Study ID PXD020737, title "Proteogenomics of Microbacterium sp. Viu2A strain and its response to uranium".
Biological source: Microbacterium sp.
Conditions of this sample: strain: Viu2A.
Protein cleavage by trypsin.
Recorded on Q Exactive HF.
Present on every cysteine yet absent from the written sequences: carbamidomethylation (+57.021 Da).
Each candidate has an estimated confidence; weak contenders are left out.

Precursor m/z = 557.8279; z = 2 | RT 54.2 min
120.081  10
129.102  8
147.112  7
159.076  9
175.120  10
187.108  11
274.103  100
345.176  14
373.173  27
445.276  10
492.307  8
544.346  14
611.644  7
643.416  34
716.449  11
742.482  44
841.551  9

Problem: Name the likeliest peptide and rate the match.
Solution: TGDVVVVANIK [0.99]

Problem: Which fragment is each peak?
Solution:
y1-H2O: 129.102
y1: 147.112
b2: 159.076
b3: 274.103
a4: 345.176
b4: 373.173
y4: 445.276
y5: 544.346
y6: 643.416
y7: 742.482
y8: 841.551

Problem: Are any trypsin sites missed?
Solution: No site was missed.

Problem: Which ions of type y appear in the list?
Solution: y1, y4, y5, y6, y7 and y8.